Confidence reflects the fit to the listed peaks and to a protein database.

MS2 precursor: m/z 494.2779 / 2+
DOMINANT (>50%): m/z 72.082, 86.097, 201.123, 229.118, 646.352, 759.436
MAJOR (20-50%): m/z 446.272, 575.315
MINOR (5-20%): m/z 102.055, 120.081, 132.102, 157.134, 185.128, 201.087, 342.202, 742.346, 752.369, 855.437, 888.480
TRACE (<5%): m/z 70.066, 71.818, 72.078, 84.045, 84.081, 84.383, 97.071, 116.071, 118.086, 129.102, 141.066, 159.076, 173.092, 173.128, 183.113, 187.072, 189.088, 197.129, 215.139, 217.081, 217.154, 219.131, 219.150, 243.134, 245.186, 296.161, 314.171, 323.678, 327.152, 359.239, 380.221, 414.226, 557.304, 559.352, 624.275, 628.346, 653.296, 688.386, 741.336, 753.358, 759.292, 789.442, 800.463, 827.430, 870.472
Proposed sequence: VEIAERTGL
Match probability: 75%
Runners-up: another sequence or form, 25%
Annotation:
132.102  y1
446.272  y4
575.315  y5
646.352  y6
323.678  y6²⁺
759.436  y7
380.221  y7²⁺
888.480  y8
229.118  b2
342.202  b3
557.304  y5-H2O
628.346  y6-H2O
870.472  y8-H2O
201.123  a2
141.066  internal TG-H2O
157.134  internal IA-CO
159.076  internal TG
173.092  internal AE-CO
185.128  internal IA
201.087  internal AE
215.139  internal EI-CO
243.134  internal EI
296.161  internal EIA-H2O
314.171  internal EIA
72.082  imm V
84.045  imm E-H2O
86.097  imm L/I
102.055  imm E

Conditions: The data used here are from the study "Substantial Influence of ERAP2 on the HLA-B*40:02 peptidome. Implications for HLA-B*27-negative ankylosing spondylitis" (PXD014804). Source species: Homo sapiens. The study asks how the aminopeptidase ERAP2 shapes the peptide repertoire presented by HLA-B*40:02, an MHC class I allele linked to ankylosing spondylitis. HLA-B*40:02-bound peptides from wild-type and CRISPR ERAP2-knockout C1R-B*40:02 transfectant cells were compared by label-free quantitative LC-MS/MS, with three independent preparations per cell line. Conditions of this sample: strain: HMy2.C1R transfected with HLA-B*40:02; material: B lymphoblastoid cells; extract: HLA class I-bound peptides (W6/32 immunoaffinity, acid elution). No digest: the peptides were measured without adding a protease. Acquisition details: instrument Q Exactive, fragmentation HCD.